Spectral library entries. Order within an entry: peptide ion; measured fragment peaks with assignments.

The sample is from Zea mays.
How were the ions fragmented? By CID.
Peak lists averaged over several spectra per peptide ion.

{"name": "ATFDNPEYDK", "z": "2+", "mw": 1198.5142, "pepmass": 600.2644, "masses": [221.124,262.134,263.096,302.144,364.144,377.138,425.195,435.180,478.185,504.199,505.185,514.213,549.222,554.236,564.736,591.250,603.232,633.276,651.288,747.320,748.303,765.330,862.346,863.330,880.355,891.326,1009.411,1010.401,1027.422,1128.470], "heights": [0.068,0.063,0.070,0.069,0.064,0.082,0.186,0.078,0.040,0.046,0.141,0.150,0.069,0.083,0.106,0.142,0.053,0.059,1.000,0.040,0.075,0.573,0.038,0.070,0.974,0.119,0.045,0.048,0.851,0.075], "ann": ["","y2","internal-FD","b3-H2O","internal-TFD","internal-FDN","y3","b4","internal-TFDN","internal-NPEY","internal-PEYD","y8^2","b5","y4","y9^2","precursor-H2O^2","","y5-H2O","y5","y6-H2O","y6-NH3","y6","y7-H2O","y7-NH3","y7","","y8-H2O","y8-NH3","y8","y9"]}
Chance of being right: 99%

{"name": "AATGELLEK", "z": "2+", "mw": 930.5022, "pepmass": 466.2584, "masses": [203.099,231.094,240.128,245.072,251.096,258.138,270.102,276.149,277.111,279.092,283.137,288.112,300.148,311.134,328.106,346.116,373.200,383.185,386.208,387.194,389.233,390.122,395.213,401.193,408.133,411.180,412.175,413.232,421.727,423.215,426.157,426.667,435.724,457.245,481.184,486.284,497.263,502.315,509.191,514.276,525.256,527.203,537.190,542.271,555.200,586.277,613.346,631.356,638.340,643.318,670.371,683.295,684.279,688.377,701.302,745.399,771.412,781.391,789.423,799.407,812.334,830.344,842.452,860.461], "heights": [0.081,0.037,0.031,0.043,0.110,0.147,0.026,0.167,0.059,0.097,0.046,0.091,0.070,0.034,0.043,0.073,0.038,0.042,0.029,0.038,0.128,0.046,0.054,0.123,0.109,0.032,0.045,0.042,0.121,0.302,0.096,0.047,0.045,0.091,0.028,0.034,0.029,0.204,0.043,0.076,0.038,0.038,0.034,0.030,0.060,0.319,0.043,0.135,0.042,0.045,0.033,0.057,0.062,0.635,1.000,0.028,0.066,0.030,0.747,0.133,0.198,0.580,0.071,0.142], "ann": ["","","","","","y2-H2O","internal-TGE-H2O","y2","","","b4-H2O","internal-TGE","internal-GEL","","","","","","y7-H2O^2","","y3","","y7^2","internal-TGEL","","","b5-H2O","internal-GELL","y8-H2O^2","","","","","precursor-H2O^2","","","","y4","","","b6-H2O","","","","","","y5-H2O","y5","b7-H2O","","y6-H2O","","","y6","","","y7-H2O","","y7","","","","y8-H2O","y8"]}
Chance of being right: 99%